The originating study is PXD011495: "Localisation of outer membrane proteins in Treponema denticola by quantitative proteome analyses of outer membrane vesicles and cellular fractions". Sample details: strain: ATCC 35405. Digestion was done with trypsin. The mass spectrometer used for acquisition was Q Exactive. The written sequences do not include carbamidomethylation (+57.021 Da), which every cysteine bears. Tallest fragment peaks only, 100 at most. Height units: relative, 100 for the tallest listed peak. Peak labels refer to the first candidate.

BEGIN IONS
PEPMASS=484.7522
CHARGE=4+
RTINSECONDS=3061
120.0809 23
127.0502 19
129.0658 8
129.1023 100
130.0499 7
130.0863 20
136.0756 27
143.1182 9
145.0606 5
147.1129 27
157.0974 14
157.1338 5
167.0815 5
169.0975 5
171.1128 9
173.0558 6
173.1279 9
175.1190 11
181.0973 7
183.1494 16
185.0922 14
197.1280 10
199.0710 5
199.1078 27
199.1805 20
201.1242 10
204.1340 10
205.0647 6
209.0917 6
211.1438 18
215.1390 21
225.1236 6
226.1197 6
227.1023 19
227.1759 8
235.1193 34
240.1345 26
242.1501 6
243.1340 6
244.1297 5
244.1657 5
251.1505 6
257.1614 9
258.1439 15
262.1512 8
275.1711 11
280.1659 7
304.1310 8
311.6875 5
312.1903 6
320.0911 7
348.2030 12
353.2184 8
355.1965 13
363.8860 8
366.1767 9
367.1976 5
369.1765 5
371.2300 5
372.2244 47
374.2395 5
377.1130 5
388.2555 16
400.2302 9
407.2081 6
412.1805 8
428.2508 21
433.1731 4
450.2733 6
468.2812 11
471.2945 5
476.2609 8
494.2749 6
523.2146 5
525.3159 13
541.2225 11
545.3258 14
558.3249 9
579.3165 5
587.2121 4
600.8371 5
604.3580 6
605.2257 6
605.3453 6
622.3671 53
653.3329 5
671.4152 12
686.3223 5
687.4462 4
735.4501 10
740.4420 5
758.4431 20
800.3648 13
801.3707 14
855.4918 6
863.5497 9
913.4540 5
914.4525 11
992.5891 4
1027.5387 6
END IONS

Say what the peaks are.
129.10 [y1-18] | 130.09 [y1-17] | 145.06 [a2] | 147.11 [y1] | 173.06 [b2] | 257.16 [y2-18] | 258.14 [y2-17] | 275.17 [y2] | 304.13 [internal-M[+15.9949]GV] | 311.69 [y5^2+] | 320.09 [b3] | 348.20 [internal-IPH] | 355.20 [internal-PEK] | 363.89 [y9^3+] | 371.23 [y3-17] | 377.11 [b4] | 388.26 [y3] | 412.18 [b5-64] | 433.17 [internal-M[+15.9949]GVE] | 468.28 [internal-PEKI] | 476.26 [internal-PHLQ] | 525.32 [y4] | 541.22 [b6-64] | 545.33 [y9^2+] | 587.21 [b6-18] | 600.84 [y10-18^2+] | 605.23 [b6] | 605.35 [y5-17] | 622.37 [y5] | 735.45 [y6] | 863.55 [y7] | 992.59 [y8]

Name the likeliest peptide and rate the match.
GDM[+15.9949]GVEIEPEKIPHLQK 99%
Probably mixed in: IPSLSVPAGK/2 at m/z 484.79, with 204.13 [y2] | 211.14 [b2] | 372.22 [y4] | 471.29 [y5] | 558.32 [y6] | 758.44 [y8] | 855.49 [y9]